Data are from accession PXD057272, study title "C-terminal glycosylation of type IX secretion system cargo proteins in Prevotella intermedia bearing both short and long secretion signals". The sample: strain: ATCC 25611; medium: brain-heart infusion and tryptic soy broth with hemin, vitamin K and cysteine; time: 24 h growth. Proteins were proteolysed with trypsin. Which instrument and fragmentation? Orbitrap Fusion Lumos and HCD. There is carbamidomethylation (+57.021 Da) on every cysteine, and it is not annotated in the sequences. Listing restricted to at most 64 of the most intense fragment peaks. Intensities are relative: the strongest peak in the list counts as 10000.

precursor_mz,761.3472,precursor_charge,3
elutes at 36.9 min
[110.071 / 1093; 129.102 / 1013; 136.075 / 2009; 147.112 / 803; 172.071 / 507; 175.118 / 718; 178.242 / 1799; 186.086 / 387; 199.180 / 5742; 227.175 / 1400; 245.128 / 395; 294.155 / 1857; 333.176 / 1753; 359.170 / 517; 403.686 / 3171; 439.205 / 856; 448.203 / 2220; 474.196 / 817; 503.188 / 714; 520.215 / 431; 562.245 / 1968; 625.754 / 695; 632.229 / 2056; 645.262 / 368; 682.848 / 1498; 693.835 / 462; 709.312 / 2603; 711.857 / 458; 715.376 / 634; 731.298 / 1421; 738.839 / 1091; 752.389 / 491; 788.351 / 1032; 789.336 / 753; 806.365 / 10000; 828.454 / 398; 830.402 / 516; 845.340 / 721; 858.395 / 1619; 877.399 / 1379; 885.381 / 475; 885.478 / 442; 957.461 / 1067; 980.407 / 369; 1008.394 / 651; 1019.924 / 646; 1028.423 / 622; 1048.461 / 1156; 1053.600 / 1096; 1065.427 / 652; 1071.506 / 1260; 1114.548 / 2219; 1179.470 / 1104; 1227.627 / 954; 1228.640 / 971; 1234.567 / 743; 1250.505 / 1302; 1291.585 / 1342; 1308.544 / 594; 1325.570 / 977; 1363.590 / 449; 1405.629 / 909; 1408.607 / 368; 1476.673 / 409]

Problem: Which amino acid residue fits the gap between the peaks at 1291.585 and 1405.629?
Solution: Peak-to-peak difference 114.044; matches asparagine (N), residue mass 114.043.

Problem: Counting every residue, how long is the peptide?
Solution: It contains 21 residues.

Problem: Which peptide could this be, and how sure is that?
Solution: LISDYHEVGGYGNAPFNN[Deamidated]GEK [0.98]

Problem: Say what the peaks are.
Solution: 110.071 Imm-H, 129.102 y1-H2O, 136.075 Imm-Y, 147.112 y1, 172.071 GN internal, 186.086 NA internal, 199.180 a2, 227.175 b2, 245.128 PF internal, 333.176 y3, 359.170 PFN internal, 403.686 y7++, 439.205 y8++, 448.203 y4, 474.196 PFNN[Deamidated] internal, 503.188 SDYH internal, 562.245 y5, 709.312 y6, 738.839 b14++, 788.351 y7-H2O, 789.336 y7-NH3, 806.365 y7, 830.402 a7, 858.395 b7, 877.399 y8, 957.461 b8, 1019.924 y19-NH3++, 1028.423 y19++, 1048.461 y10, 1071.506 b10, 1234.567 b11, 1291.585 b12, 1308.544 y13-NH3, 1325.570 y13, 1405.629 b13, 1476.673 b14

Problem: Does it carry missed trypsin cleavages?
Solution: No site was missed.

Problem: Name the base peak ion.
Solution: Peak at m/z 806.365, assigned y7: the last 7 residues (PFNNGEK), charge 1+.

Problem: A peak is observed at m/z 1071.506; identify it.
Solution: m/z 1071.506 is assigned as b10, that is, the first 10 residues (LISDYHEVGG), charge 1+.